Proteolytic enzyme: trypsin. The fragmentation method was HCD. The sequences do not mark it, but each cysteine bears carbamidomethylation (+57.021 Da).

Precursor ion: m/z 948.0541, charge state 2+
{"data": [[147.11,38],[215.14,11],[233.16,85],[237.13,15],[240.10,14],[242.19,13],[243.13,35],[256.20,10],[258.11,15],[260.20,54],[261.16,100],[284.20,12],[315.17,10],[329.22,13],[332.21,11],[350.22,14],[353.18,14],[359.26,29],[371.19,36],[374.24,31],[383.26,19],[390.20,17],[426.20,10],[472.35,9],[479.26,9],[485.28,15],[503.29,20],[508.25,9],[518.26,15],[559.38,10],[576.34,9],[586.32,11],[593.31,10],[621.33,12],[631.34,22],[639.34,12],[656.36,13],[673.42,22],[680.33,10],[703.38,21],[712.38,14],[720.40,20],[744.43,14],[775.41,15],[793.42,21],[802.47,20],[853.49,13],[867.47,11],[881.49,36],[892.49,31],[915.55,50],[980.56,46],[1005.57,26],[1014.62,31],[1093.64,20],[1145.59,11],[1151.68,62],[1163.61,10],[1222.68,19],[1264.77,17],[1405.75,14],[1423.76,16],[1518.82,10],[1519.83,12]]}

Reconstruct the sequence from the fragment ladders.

With a charge of 2+, the precursor at m/z 948.0541 amounts to 1894.094 Da as a neutral molecule.

y series from the C-terminal end, starting value H2O + H+ (19.018):
y1 147.11: +128.09 = K
y2 260.20: +113.09 = L/I
y3 359.26: +99.06 = V
y4 472.35: +113.09 = L/I
y5 559.38: +87.03 = S
y6 673.42: +114.04 = N
y7 802.47: +129.05 = E
y8 915.55: +113.08 = L/I
y9 1014.62: +99.07 = V
y10 1151.68: +137.06 = H
y11 1264.77: +113.09 = L/I
From the end of the y ladder to the whole peptide (MH+): 630.33 = a gap of unknown composition

b ladder, read from the N-terminal end, beginning with a proton (1.007):
b2 261.16: +260.15 = possibly F + L/I (order not shown)
b3 374.24: +113.08 = L/I
b4 503.29: +129.05 = E
b5 631.34: +128.05 = Q
b6 744.43: +113.09 = L/I
b7 881.49: +137.06 = H
b8 980.56: +99.07 = V
b9 1093.64: +113.08 = L/I
b10 1222.68: +129.04 = E
b12 1423.76: +201.08 = possibly N + S (order not shown)

The steps fix [260.15]LEQLHVLENSLVLK, where a mass stands for residues that they leave open. L = Leu or Ile.

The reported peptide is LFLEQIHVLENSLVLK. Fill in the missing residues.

260.15 = LF (calculated 260.152)
Total: 1894.093 Da calculated, 1894.094 Da from the precursor.

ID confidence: 99%
Marked peaks:
y1 +K	147.11
y2 +L	260.20
y3 +V	359.26
y4 +L	472.35
y5 +S	559.38
y6 +N	673.42
y7 +E	802.47
y8 +L	915.55
y9 +V	1014.62
y10 +H	1151.68
y10++	576.34
y11 +I	1264.77
b2 +LF	261.16
b3 +L	374.24
b4 +E	503.29
b5 +Q	631.34
b6 +I	744.43
b7 +H	881.49
b8 +V	980.56
b9 +L	1093.64
b10 +E	1222.68
b12 +NS	1423.76
b12++	712.38
y2-H2O	242.19
b4-H2O	485.28
b12-H2O	1405.75
b12-H2O++	703.38
b13-H2O	1518.82
a2	233.16
a7	853.49
LE-CO internal	215.14
HV internal	237.13
EQ-H2O internal	240.10
LE internal	243.13
EQ internal	258.11
NSL internal	315.17
IHV internal	350.22
LEQ-H2O internal	353.18
LEQ internal	371.19
FLE internal	390.20
HVLE internal	479.26
EQIH internal	508.25
FLEQ internal	518.26
b13-H2O 13C	1519.83